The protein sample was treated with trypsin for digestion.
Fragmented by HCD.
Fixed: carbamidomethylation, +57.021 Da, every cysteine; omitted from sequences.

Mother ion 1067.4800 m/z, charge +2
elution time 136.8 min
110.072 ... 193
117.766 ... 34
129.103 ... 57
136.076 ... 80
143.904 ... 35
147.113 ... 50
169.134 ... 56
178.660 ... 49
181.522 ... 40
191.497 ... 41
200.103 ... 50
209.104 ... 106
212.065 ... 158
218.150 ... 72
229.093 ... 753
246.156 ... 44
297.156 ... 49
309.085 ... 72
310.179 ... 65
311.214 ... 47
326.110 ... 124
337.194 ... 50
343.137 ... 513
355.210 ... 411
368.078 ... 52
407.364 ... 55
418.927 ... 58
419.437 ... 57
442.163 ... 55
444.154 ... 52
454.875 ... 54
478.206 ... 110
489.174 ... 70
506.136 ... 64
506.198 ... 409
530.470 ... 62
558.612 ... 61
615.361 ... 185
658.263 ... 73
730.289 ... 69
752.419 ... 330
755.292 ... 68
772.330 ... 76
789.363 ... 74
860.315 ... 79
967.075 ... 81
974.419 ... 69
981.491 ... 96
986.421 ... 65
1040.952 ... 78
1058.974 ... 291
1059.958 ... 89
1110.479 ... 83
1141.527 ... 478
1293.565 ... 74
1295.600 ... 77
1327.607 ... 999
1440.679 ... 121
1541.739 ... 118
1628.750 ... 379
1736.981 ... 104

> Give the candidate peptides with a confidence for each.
{"NNNYSTIWCNDHFIHAK": 0.99}

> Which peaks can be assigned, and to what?
y1 +K 147.113; y2 +A 218.150; y3 +H 355.210; y5 +FI 615.361; y6 +H 752.419; y8 +ND 981.491; y9 +C 1141.527; y10 +W 1327.607; y11 +I 1440.679; y12 +T 1541.739; y13 +S 1628.750; b2 +NN 229.093; b3 +N 343.137; b4 +Y 506.198; y1-H2O 129.103; b2-NH3 212.065; b3-NH3 326.110; b4-NH3 489.174; b7-H2O 789.363; a4 478.206; precursor-NH3^2+ 1058.974; int. HA 209.104; imm H 110.072; imm Y 136.076

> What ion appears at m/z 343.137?
The signal at m/z 343.137 corresponds to b3, namely the first 3 residues (NNN), charge 1+.

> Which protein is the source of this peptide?
Pre-mRNA-splicing factor ATP-dependent RNA helicase PRP16 (DHX38, Q92620), residues 1020 to 1036.

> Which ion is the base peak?
That peak, m/z 1327.607, is y10: the last 10 residues (WCNDHFIHAK), charge 1+.